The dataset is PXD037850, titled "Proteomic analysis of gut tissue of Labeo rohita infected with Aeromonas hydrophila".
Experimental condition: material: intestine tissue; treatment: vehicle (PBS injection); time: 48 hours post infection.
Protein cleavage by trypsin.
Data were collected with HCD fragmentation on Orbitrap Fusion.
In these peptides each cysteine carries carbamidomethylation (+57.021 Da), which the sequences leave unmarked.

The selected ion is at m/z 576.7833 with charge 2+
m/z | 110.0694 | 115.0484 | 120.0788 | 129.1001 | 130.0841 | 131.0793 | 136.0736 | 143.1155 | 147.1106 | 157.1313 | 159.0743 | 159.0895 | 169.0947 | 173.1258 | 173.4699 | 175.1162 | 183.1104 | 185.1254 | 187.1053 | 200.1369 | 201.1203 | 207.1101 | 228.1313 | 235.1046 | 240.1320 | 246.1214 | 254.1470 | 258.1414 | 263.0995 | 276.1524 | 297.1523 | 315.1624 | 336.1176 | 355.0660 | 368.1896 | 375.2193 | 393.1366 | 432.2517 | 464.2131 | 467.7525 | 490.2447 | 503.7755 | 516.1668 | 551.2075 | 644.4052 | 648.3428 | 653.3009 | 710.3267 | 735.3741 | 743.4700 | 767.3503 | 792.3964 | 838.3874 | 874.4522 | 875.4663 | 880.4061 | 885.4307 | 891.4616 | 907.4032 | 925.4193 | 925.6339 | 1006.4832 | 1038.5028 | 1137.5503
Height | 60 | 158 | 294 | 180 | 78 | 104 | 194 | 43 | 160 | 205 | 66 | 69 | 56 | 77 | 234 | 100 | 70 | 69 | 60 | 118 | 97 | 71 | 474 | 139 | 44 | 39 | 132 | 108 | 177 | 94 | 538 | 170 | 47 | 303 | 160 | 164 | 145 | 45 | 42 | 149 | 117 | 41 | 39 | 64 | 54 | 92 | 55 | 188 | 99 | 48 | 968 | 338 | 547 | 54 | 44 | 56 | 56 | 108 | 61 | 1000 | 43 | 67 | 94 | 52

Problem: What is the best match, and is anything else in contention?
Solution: (carb)-ALSAGGYDVEK
Probability: 85%
Other contenders: another sequence or form [15%]

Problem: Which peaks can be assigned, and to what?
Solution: 115.05 -> b1, 129.10 -> y1-18, 130.08 -> y1-17, 131.08 -> int(SA-28), 136.07 -> Y immonium, 147.11 -> y1, 159.07 -> int(SA), 173.13 -> int(LS-28), 183.11 -> int(LS-18), 200.14 -> a2, 201.12 -> int(LS), 228.13 -> b2, 258.14 -> y2-18, 276.15 -> y2, 297.15 -> b3-18, 315.16 -> b3, 336.12 -> int(GYD), 368.19 -> b4-18, 375.22 -> y3, 393.14 -> int(GGYD), 490.24 -> y4, 653.30 -> y5, 710.33 -> y6, 767.35 -> y7, 838.39 -> y8, 907.40 -> y9-18, 925.42 -> y9, 1038.50 -> y10

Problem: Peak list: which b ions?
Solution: b1, b2 and b3.

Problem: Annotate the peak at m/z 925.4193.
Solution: The annotation at m/z 925.4193 is y9, which stands for the last 9 residues (SAGGYDVEK), charge 1+.